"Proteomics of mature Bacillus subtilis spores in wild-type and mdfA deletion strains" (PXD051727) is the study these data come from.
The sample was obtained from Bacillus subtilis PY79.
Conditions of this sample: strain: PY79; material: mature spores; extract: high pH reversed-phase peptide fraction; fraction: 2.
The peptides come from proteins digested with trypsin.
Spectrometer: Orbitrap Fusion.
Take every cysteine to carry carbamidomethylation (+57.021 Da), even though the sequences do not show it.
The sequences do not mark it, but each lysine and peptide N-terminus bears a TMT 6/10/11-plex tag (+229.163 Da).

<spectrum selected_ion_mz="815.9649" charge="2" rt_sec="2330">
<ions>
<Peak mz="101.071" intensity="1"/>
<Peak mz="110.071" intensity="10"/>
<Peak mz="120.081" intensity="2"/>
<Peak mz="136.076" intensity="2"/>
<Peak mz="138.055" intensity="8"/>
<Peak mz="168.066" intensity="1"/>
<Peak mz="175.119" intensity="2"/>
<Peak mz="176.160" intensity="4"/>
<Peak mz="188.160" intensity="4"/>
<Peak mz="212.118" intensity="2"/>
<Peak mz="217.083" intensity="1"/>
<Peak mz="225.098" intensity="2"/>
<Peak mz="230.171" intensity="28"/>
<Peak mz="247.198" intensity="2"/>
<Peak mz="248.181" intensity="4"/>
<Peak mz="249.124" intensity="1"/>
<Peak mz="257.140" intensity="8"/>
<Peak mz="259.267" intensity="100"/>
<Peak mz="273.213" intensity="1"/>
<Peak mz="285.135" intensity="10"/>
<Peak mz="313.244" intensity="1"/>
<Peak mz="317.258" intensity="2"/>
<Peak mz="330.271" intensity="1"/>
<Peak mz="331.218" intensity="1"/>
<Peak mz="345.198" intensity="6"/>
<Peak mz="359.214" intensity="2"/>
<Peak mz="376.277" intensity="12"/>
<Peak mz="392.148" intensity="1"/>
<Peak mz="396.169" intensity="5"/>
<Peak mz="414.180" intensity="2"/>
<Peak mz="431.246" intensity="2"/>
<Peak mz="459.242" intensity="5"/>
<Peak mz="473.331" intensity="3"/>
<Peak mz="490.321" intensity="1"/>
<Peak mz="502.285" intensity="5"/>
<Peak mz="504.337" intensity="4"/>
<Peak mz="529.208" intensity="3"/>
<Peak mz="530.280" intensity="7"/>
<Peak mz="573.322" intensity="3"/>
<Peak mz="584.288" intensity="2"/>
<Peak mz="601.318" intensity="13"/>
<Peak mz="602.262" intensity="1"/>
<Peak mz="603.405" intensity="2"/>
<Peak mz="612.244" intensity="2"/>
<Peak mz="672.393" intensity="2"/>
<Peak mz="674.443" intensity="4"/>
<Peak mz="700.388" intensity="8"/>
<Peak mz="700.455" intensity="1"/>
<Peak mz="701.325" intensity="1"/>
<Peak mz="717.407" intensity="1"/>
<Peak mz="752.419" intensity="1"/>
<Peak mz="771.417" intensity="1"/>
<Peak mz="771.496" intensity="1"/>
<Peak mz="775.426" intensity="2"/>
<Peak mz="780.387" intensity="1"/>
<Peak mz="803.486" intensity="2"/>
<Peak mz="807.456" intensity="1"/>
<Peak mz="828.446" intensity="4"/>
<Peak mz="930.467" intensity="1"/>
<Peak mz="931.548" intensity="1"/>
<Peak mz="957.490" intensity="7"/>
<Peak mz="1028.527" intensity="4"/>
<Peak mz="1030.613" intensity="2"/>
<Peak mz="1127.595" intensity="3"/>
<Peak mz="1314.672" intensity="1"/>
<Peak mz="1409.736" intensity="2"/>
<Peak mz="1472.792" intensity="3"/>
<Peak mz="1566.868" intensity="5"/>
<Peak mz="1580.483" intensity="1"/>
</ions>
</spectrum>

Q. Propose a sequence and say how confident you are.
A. DNAAVQEAVQK (confident)

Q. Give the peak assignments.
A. 101.071: Q immonium, 230.171: cleaved tag, 345.198: b1, 376.277: y1, 431.246: a2, 459.242: b2, 502.285: a3, 504.337: y2, 530.280: b3, 573.322: a4, 584.288: b4-NH3, 601.318: b4, 603.405: y3, 672.393: a5, 674.443: y4, 700.388: b5, 803.486: y5, 807.456: precursor-NH3^2, 828.446: b6, 931.548: y6, 957.490: b7, 1028.527: b8, 1030.613: y7, 1127.595: b9